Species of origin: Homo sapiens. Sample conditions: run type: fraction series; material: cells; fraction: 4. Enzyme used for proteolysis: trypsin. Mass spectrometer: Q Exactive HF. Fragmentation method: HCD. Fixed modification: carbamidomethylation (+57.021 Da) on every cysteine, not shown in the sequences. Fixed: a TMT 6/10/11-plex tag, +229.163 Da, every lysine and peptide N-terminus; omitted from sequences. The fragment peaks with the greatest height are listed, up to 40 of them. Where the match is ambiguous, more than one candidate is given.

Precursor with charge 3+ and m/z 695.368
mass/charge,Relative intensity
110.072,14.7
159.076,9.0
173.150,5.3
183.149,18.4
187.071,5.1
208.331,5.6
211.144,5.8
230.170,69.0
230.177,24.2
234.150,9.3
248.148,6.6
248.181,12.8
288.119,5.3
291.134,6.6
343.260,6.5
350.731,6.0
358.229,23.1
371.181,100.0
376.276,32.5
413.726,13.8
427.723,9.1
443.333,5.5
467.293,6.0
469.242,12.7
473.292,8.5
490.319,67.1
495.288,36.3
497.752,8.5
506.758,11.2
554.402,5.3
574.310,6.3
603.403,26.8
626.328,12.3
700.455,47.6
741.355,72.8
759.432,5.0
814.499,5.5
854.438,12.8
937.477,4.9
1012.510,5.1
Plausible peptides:
#1 QHMDITGEENPLNK	99%
PTMs: only the fixed ones; Chemical formula: C83[13C]8H148N22[15N]2O29S; Calculated monoisotopic mass: 2083.0774 Da; Share of listed intensity explained: 86%; Backbone bonds with an ion: 11 of 13; Neutral mass: 2083.082 Da; Order not shown by the fragments: T6-G7
Labelled peaks: Imm-H = 110.072; int. TG = 159.076; int. PL-CO = 183.149; int. GE = 187.071; int. PL = 211.144; cleaved tag = 230.170; b(2)++ = 248.148; int. TGE = 288.119; y(4)++ = 350.731; b(1) = 358.229; b(4)++ = 371.181; y(1) = 376.276; b(5)++ = 427.723; a(2) = 467.293; b(6)-H2O++ = 469.242; y(2)-NH3 = 473.292; y(2) = 490.319; b(2) = 495.288; b(7)-H2O++ = 497.752; b(7)++ = 506.758; y(3) = 603.403; b(3) = 626.328; y(4) = 700.455; b(4) = 741.355; y(5) = 814.499; b(5) = 854.438; b(6)-H2O = 937.477; b(7) = 1012.510